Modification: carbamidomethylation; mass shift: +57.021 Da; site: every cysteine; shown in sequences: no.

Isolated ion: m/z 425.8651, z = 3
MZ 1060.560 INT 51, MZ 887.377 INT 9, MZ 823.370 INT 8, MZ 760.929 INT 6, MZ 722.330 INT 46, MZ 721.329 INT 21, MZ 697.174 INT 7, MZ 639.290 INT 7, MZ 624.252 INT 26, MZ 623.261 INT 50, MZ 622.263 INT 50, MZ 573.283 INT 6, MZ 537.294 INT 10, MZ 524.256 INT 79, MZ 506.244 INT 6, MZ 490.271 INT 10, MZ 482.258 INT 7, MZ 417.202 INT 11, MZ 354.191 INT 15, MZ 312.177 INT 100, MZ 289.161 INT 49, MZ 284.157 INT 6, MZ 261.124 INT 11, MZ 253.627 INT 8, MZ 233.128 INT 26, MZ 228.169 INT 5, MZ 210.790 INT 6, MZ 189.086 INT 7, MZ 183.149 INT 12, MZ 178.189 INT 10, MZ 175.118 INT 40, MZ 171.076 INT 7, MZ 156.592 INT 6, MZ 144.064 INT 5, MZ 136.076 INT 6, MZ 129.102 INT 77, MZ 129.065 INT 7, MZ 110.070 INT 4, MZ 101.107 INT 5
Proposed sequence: KPYTM(ox)DPDHR 99%
Mods: oxidation on M5
Chemical formula: C54H82N16O18S
Theoretical neutral mass: 1274.5714 Da
Explained intensity: 43%
Bonds covered: 4 of 9
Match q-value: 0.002
Residues the ladder does not order: K1-M5, P7-D8
Assigned peaks: a1 = 101.107, H immonium = 110.070, Y immonium = 136.076, y2^2 = 156.592, y1 = 175.118, internal PY-28 = 233.128, y4-18^2 = 253.627, internal PY = 261.124, y2 = 312.177, y4-18 = 506.244, y4 = 524.256, y5-17 = 622.263, y5 = 639.290, y7-64 = 823.370

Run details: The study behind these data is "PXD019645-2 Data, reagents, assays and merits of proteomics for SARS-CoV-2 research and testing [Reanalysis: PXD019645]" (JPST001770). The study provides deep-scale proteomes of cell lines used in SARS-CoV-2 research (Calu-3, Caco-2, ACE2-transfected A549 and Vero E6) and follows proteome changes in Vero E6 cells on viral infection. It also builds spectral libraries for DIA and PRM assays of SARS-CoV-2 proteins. Proteins were subjected to digestion with trypsin. Run on Orbitrap Fusion Lumos.